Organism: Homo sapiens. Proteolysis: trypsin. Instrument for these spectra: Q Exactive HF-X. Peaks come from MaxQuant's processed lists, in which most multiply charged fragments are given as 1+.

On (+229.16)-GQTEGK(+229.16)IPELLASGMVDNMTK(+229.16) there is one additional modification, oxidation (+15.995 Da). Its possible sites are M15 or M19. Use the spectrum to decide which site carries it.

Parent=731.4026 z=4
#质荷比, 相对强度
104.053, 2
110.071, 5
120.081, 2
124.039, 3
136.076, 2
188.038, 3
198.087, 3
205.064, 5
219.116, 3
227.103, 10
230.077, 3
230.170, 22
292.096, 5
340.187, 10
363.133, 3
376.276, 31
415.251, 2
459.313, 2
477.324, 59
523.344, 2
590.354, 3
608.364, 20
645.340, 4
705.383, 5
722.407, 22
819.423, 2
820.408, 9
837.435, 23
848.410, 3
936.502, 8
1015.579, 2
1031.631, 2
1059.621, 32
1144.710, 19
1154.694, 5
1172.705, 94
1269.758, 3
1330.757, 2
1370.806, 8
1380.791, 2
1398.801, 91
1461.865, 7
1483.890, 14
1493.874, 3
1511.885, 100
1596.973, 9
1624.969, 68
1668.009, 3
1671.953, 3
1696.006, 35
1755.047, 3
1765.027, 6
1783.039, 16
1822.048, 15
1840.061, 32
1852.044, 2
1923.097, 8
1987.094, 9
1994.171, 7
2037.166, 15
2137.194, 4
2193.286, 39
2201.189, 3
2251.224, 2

The fragment evidence, y3 at 608.364, y4 at 722.407 and y5 at 837.435, agrees with M15 but not with M19. Modification site M15, peptide (+229.16)-GQTEGK(+229.16)IPELLASGM(+15.99)VDNMTK(+229.16).

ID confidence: firm
Peaks accounted for:
| m/z | ion |
|---|---|
| 104.053 | imm(M) |
| 205.064 | internal GM(+15.99) |
| 227.103 | internal PE |
| 230.077 | internal DN |
| 230.170 | tag ion |
| 292.096 | internal SGM(+15.99) |
| 340.187 | internal IPE |
| 363.133 | internal ASGM(+15.99) |
| 376.276 | y1 |
| 415.251 | b2 |
| 459.313 | y2-H2O |
| 477.324 | y2 |
| 590.354 | y3-H2O |
| 608.364 | y3 |
| 645.340 | b4 |
| 705.383 | y4-NH3 |
| 722.407 | y4 |
| 819.423 | y5-H2O |
| 820.408 | y5-NH3 |
| 837.435 | y5 |
| 936.502 | y6 |
| 1031.631 | a6 |
| 1059.621 | b6 |
| 1144.710 | a7 |
| 1154.694 | b7-H2O |
| 1172.705 | b7 |
| 1269.758 | b8 |
| 1370.806 | a9 |
| 1380.791 | b9-H2O |
| 1398.801 | b9 |
| 1483.890 | a10 |
| 1493.874 | b10-H2O |
| 1511.885 | b10 |
| 1596.973 | a11 |
| 1624.969 | b11 |
| 1668.009 | a12 |
| 1696.006 | b12 |
| 1755.047 | a13 |
| 1765.027 | b13-H2O |
| 1783.039 | b13 |
| 1822.048 | b14-H2O |
| 1840.061 | b14 |
| 1923.097 | b15-CH4SO |
| 1987.094 | b15 |
| 2137.194 | b17-CH4SO |
| 2201.189 | b17 |
| 2251.224 | b18-CH4SO |